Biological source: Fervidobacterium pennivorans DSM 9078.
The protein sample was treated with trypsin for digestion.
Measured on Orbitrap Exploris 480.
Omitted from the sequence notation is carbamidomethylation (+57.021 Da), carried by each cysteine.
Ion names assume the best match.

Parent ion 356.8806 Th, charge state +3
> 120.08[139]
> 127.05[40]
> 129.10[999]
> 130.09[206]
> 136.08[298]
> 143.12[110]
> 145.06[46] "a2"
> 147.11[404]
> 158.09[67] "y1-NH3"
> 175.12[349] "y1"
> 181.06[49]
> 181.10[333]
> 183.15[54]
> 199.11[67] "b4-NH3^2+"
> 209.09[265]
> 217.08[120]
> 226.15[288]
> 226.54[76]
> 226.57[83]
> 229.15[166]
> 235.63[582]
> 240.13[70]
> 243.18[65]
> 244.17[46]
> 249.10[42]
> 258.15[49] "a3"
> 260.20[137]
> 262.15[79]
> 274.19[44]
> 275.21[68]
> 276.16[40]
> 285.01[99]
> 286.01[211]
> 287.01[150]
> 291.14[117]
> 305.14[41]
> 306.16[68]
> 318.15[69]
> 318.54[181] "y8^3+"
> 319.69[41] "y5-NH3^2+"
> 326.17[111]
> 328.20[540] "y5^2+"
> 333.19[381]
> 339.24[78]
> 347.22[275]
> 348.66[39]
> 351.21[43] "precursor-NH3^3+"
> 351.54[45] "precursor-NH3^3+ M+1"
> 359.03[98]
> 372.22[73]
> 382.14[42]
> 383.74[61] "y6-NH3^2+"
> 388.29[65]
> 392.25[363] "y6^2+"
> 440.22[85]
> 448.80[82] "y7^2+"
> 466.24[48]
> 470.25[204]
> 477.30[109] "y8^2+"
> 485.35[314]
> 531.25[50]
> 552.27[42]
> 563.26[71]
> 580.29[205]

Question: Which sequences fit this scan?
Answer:
  DGLKPVQRR, 98%